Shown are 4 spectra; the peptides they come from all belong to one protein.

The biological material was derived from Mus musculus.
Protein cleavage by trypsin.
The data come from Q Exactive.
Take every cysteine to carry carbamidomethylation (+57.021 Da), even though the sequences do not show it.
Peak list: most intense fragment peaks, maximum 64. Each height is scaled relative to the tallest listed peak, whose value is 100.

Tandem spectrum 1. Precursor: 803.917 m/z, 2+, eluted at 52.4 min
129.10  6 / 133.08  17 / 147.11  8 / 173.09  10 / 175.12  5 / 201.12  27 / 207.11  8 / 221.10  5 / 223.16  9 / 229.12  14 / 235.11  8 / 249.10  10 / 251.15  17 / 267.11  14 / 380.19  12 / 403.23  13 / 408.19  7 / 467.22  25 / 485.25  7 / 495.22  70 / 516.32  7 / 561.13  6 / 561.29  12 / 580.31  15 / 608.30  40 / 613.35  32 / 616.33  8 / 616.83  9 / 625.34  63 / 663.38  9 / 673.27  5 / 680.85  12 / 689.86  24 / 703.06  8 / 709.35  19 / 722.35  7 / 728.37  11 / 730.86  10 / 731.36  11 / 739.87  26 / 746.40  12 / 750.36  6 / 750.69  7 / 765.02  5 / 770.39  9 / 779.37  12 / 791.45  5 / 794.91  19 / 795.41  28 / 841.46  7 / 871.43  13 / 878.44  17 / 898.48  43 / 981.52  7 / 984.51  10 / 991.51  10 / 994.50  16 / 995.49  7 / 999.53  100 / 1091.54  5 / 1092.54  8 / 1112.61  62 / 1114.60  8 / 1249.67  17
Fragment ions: 999.53 = y8 | 495.22 = b4 | 625.34 = y10++ | 1112.61 = y9 | 898.48 = y7 | 608.30 = b5 | 613.35 = y4 | 795.41 = precursor-H2O++ isotope | 201.12 = a2 | 467.22 = a4 | 689.86 = y11++ | 709.35 = b6 | 794.91 = precursor-H2O++ | 1249.67 = y10 | 251.15 = int. HL | 994.50 = b9 | 580.31 = a5 | 229.12 = b2 | 267.11 = int. EH | 746.40 = y12++ | 680.85 = y11-H2O++ | 380.19 = int. IEH | 728.37 = y5 | 731.36 = b12++ isotope | 730.86 = b12++ | 249.10 = int. EH-H2O | 223.16 = int. HL-CO | 616.83 = y10-NH3++ | 616.33 = y10-H2O++ | 147.11 = y1 | 841.46 = y6 | 981.52 = y8-H2O | 722.35 = b12-NH3++ | 129.10 = y1-H2O
Best hit: DIEHLTGLDFYRK, 0.99

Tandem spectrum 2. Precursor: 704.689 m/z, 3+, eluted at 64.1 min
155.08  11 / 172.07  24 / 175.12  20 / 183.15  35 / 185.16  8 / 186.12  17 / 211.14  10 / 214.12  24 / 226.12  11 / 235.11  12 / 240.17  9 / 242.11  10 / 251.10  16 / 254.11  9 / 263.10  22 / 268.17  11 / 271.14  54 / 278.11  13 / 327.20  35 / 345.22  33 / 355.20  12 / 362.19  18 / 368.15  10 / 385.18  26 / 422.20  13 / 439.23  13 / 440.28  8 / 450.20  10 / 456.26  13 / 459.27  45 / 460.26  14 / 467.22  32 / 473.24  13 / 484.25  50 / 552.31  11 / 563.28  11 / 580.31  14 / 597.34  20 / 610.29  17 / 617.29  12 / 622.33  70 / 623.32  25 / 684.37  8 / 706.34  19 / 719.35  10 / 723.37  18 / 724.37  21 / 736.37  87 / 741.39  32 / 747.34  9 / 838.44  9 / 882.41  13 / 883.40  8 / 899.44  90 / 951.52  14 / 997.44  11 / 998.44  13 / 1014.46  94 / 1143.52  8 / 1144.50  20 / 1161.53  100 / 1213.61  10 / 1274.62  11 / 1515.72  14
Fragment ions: 1161.53 = y9 | 1014.46 = y8 | 899.44 = y7 | 736.37 = y6 | 622.33 = y5 | 271.14 = b3 | 484.25 = b5 | 459.27 = y4 | 183.15 = int. PI-CO | 327.20 = int. NVI | 345.22 = y3 | 741.39 = b8 | 467.22 = b5-NH3 | 385.18 = b4 | 172.07 = b2 | 214.12 = int. VN | 263.10 = int. FD | 175.12 = y1 | 1144.50 = y9-NH3 | 597.34 = b6 | 706.34 = y12-NH3++ | 723.37 = b8-H2O | 186.12 = int. VN-CO | 580.31 = b6-NH3 | 951.52 = b10 | 1515.72 = y13 | 882.41 = y7-NH3 | 278.11 = int. YN | 473.24 = int. PIFD | 456.26 = a5 | 998.44 = y8-NH3 isotope | 235.11 = int. FD-CO | 355.20 = int. ISGP | 155.08 = int. GP | 997.44 = y8-NH3 | 1274.62 = y10 | 268.17 = int. GPI | 242.11 = int. SGP | 719.35 = y6-NH3 | 368.15 = b4-NH3 | 211.14 = int. PI | 1213.61 = b12 | 254.11 = b3-NH3 | 838.44 = b9 | 1143.52 = y9-H2O | 684.37 = b7
Best hit: NGVNVISGPIFDYNYNGLR, 0.99

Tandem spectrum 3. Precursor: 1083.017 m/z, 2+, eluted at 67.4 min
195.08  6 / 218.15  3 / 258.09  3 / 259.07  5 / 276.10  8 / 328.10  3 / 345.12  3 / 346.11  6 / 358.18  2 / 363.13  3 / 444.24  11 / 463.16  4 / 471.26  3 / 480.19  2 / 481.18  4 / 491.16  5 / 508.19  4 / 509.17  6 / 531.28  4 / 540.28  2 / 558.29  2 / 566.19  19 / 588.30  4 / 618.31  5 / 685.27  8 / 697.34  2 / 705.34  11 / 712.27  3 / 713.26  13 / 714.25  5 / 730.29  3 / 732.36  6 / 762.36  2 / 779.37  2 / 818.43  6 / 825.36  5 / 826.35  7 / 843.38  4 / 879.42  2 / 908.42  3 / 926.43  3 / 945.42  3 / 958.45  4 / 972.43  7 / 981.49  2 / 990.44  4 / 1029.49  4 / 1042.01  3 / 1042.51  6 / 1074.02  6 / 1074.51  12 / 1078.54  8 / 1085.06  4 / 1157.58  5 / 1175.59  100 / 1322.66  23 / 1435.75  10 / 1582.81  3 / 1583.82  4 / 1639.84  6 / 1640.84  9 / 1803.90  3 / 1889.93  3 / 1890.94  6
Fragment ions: 1175.59 = y11 | 1322.66 = y12 | 566.19 = b5-NH3 | 713.26 = b6-NH3 | 1074.51 = precursor-NH3++ | 705.34 = y7 | 444.24 = y4 | 1435.75 = y13 | 1640.84 = y15 isotope | 1078.54 = y10 | 276.10 = b2 | 826.35 = b7-NH3 | 972.43 = b8-H2O | 509.17 = b4-NH3 | 1639.84 = y15 | 346.11 = b3-NH3 | 1074.02 = precursor-H2O++ | 818.43 = y8 | 1890.94 = y17 isotope | 825.36 = b7-H2O | 1157.58 = y11-H2O | 259.07 = b2-NH3 | 618.31 = y6 | 588.30 = y11++ | 531.28 = y5 | 508.19 = b4-H2O | 990.44 = b8 | 1583.82 = y14 isotope | 926.43 = b8-CH4SO | 218.15 = y2 | 712.27 = b6-H2O | 363.13 = b3 | 1889.93 = y17 | 345.12 = b3-H2O | 1582.81 = y14 | 471.26 = int. PPYL | 730.29 = b6 | 258.09 = b2-H2O | 558.29 = int. PPYLS | 981.49 = y9 | 358.18 = int. PPY | 779.37 = b7-CH4SO
Best hit: QM(ox)SYGFLFPPYLSSSPEAK, 0.99

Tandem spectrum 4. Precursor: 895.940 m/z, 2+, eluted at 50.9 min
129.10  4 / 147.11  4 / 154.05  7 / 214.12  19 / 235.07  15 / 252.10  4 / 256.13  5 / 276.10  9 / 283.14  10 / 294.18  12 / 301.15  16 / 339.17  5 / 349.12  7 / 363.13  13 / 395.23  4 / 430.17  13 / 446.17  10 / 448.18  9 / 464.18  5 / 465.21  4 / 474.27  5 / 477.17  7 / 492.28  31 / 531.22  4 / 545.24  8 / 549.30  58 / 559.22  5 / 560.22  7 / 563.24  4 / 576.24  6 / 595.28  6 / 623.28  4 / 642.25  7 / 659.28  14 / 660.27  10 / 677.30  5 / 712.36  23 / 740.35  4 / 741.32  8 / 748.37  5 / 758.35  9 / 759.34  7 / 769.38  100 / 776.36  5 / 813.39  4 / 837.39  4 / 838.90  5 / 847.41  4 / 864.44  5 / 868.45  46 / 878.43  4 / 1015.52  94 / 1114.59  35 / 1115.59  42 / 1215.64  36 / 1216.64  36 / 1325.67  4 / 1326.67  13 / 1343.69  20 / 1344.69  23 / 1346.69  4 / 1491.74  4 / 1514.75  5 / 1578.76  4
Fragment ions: 769.38 = y7 | 1015.52 = y9 | 549.30 = y5 | 868.45 = y8 | 1115.59 = y10 isotope | 1215.64 = y11 | 1216.64 = y11 isotope | 1114.59 = y10 | 492.28 = y4 | 712.36 = y6 | 1344.69 = y12 isotope | 1343.69 = y12 | 214.12 = b2 | 301.15 = b3 | 235.07 = int. SM(ox) | 659.28 = b6-H2O | 363.13 = int. SM(ox)Q | 430.17 = b4-H2O | 1326.67 = y12-NH3 | 294.18 = y2 | 660.27 = b6-NH3 | 283.14 = b3-H2O | 758.35 = b7-H2O | 448.18 = b4 | 276.10 = int. M(ox)Q | 349.12 = int. NSM(ox) | 477.17 = int. NSM(ox)Q | 576.24 = b5 | 464.18 = int. SM(ox)QT | 559.22 = b5-NH3 | 474.27 = y4-H2O | 256.13 = int. GPT | 776.36 = b7 | 1325.67 = y12-H2O | 129.10 = y1-H2O | 147.11 = y1 | 395.23 = y3
Best hit: VNSM(ox)QTVFVGYGPTFK, 0.99

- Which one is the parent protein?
  Autotaxin (Enpp2, Q9R1E6).

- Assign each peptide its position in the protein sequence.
  VNSMQTVFVGYGPTFK (480-495), QMSYGFLFPPYLSSSPEAK (674-692), NGVNVISGPIFDYNYNGLR (728-746), DIEHLTGLDFYRK (828-840).

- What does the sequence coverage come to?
  Together they cover 67 out of 862 residues (8%).